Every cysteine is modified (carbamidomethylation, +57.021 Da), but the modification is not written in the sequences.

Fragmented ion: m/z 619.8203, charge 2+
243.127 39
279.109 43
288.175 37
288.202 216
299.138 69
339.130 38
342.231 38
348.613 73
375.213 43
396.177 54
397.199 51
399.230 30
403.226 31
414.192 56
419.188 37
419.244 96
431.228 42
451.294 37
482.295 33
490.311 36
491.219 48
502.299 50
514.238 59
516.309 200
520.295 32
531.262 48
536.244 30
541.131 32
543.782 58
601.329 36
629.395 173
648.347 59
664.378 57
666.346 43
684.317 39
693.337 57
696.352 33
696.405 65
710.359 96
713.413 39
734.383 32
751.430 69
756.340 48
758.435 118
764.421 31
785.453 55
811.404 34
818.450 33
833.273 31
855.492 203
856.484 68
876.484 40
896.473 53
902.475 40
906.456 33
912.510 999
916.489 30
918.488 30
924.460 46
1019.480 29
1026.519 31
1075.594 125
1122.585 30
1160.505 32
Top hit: YYGPELIDLR
Estimated confidence: 99%
Alternative assignments: none close
Modifications: none; Elemental formula: C58H87N13O17; Monoisotopic mass: 1237.6343 Da; Bond coverage: 7 of 9; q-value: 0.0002; Protein match: Angiotensin-converting enzyme-like protein Ace3 (Ace3, D0G895); Residues: 252-261; Precursor neutral mass: 1237.626 Da
Explained peaks: y2 = 288.202; a2 = 299.138; y3 = 403.226; y7-H2O++ = 419.244; y4 = 516.309; y5 = 629.395; y6 = 758.435; y7 = 855.492; y8 = 912.510

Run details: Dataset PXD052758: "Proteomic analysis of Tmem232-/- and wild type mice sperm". The analysed material came from Mus musculus. Recorded for this sample: material: sperm from caudal epididymis; time: 8 weeks old; multiplexed genotypes: Tmem232 knockout and wild type. The proteins underwent trypsin digestion. Spectra were acquired on timsTOF Pro. Peaks come from MaxQuant's processed lists, in which most multiply charged fragments are given as 1+.